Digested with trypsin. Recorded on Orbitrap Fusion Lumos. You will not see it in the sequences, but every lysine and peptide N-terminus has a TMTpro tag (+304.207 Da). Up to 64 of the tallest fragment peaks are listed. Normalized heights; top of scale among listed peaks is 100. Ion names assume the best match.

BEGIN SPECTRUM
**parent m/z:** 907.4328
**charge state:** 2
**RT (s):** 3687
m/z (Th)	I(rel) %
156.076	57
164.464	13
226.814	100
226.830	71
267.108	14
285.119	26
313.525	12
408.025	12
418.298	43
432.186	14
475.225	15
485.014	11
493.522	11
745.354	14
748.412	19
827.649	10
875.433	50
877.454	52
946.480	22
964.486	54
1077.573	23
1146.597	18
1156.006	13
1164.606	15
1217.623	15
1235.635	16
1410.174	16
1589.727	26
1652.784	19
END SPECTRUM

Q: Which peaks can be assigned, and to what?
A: 156.076 [y1 +H]; 285.119 [y2 +E]; 432.186 [y3 +F]; 418.298 [b1 +I]; 748.412 [b4 +SNE]; 877.454 [b5 +E]; 964.486 [b6 +S]; 1077.573 [b7 +I]; 1164.606 [b8 +S]; 1235.635 [b9 +A]; 267.108 [y2-18]; 946.480 [b6-18]; 1146.597 [b8-18]; 1217.623 [b9-18]; 875.433 [prec-64^2]

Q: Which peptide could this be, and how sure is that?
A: ISNEESISAM[Oxidation]FEH - very high

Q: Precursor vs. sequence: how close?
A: We calculate m/z 907.4335, so the error is -0.8 ppm.

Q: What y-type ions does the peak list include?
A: y1, y2 and y3.

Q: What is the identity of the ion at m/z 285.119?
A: The ion y2 accounts for m/z 285.119: the last 2 residues (EH), charge 1+.